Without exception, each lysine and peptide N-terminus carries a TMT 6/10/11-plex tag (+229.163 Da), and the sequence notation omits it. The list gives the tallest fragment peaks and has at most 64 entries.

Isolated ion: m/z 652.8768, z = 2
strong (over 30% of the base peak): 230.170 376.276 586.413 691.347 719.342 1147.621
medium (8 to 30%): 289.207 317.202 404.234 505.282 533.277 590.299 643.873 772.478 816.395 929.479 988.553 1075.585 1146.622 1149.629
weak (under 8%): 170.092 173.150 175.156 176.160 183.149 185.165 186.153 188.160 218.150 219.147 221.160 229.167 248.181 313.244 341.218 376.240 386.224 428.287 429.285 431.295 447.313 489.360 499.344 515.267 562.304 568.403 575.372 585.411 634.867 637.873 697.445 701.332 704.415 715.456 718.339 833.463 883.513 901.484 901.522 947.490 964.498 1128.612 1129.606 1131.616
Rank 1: SSEGEPLK
Assignment confidence: 99%
Chemical formula: C51[13C]8H99N11[15N]2O19; Monoisotopic mass: 1303.7389 Da; Error: +0.1 ppm; Bonds covered: 7 of 7; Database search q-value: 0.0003; Observed mass: 1303.739 Da; Order taken from the database: none
Explained peaks: 230.170 is intact tag, 289.207 is a1, 317.202 is b1, 376.240 is a2, 376.276 is y1, 386.224 is b2-H2O, 404.234 is b2, 489.360 is y2, 505.282 is a3, 515.267 is b3-H2O, 533.277 is b3, 562.304 is a4, 568.403 is y3-H2O, 586.413 is y3, 590.299 is b4, 643.873 is prec-H2O++, 691.347 is a5, 697.445 is y4-H2O, 701.332 is b5-H2O, 715.456 is y4, 719.342 is b5, 772.478 is y5, 816.395 is b6, 883.513 is y6-H2O, 901.484 is a7, 901.522 is y6, 929.479 is b7, 988.553 is y7

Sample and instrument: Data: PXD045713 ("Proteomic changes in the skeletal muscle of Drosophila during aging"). Source species: Drosophila melanogaster. Sample details: run type: fraction series; strain: w1118; material: thorax (skeletal muscle), male; mixed conditions: age 1 week and 8 weeks; fraction: 4. The sample was digested using trypsin. The spectra come from Orbitrap Fusion, and fragmentation was by HCD.